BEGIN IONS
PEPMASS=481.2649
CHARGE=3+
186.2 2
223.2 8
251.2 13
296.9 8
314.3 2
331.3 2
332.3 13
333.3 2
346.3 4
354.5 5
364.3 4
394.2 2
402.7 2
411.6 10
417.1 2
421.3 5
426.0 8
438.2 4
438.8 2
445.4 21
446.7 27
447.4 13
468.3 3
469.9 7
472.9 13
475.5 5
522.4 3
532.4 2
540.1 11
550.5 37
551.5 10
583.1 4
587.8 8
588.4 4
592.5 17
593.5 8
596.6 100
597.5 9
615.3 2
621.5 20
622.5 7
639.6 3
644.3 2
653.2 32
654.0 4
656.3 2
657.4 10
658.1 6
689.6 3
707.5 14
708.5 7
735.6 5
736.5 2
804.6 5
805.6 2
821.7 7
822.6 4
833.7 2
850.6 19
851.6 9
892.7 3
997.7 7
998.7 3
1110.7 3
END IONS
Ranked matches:
  HILGEANDFIGKK 99%
PTMs: none
Matched intensity: 77%
Bonds covered: 10 of 12
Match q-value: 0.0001
Residues the ladder does not order: G11-K13
Fragment ions:
y11++: 596.6
b5+: 550.5
y12++: 653.2
y8++: 446.7
y4+: 445.4
b6+: 621.5
b8+: 850.6
y5+: 592.5
y6+: 707.5
b2+: 251.2
y3+: 332.3
y10++: 540.1
y7++: 411.6
b5+ isotope: 551.5
b8+ isotope: 851.6
y5++: 296.9
b8++: 426.0
y5+ isotope: 593.5
y7+: 821.7
b9+: 997.7
y6+ isotope: 708.5
b6+ isotope: 622.5
y7-NH3+: 804.6
b7+: 735.6
b4+: 421.3
b3+: 364.3
b3-H2O+: 346.3
y7+ isotope: 822.6
b9+ isotope: 998.7
b10+: 1110.7
a5+: 522.4
y8+: 892.7
y7-NH3+ isotope: 805.6
b7+ isotope: 736.5
b5-H2O+: 532.4

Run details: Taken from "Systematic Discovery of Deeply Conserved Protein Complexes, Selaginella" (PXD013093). The biological source of the sample is Selaginella moellendorffii. The sample: run type: fraction series; material: green tissue; extract: native protein extract, size exclusion chromatography; fraction: SEC fraction 26. Proteolytic enzyme: trypsin. The experiment used Orbitrap Fusion Lumos as its mass spectrometer. Expect fragment mass errors of up to 0.5 m/z.